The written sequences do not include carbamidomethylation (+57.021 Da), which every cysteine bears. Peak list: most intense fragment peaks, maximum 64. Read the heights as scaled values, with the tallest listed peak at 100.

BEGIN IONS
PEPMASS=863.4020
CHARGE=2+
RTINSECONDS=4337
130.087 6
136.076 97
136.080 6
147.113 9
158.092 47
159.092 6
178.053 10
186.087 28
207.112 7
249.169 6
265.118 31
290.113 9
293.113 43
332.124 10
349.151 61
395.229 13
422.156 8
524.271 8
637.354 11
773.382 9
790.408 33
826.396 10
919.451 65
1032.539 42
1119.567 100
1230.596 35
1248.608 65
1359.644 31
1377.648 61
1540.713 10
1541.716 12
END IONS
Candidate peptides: {"NAYEESLEH[Oxidation]LETFK": "high"}
Calculated mass: 1724.7893 Da
Precursor mass error: +0.1 ppm
Share of listed intensity explained: 94%
Cleavages seen: 11 of 13
Precursor neutral mass: 1724.789 Da
Order not shown by the fragments: N1-A2, T12-F13
Labelled peaks:
y9: 1119.57
Imm-Y: 136.08
y7: 919.45
y10: 1248.61
y11: 1377.65
b3: 349.15
a2: 158.09
internal YE: 293.11
y8: 1032.54
y10-H2O: 1230.60
y6: 790.41
y11-H2O: 1359.64
internal YE-CO: 265.12
b2: 186.09
y3: 395.23
y12+i: 1541.72
y5: 637.35
y12: 1540.71
b3-NH3: 332.12
y1: 147.11
y6-NH3: 773.38
internal YEE: 422.16
y4: 524.27
y1-NH3: 130.09

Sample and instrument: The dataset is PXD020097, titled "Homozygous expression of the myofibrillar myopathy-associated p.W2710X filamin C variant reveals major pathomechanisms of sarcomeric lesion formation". Derived from Mus musculus. The sample: material: soleus muscle fiber sarcoplasm, laser-microdissected; extract: tryptic digest. The digesting enzyme was trypsin. The data come from Q Exactive.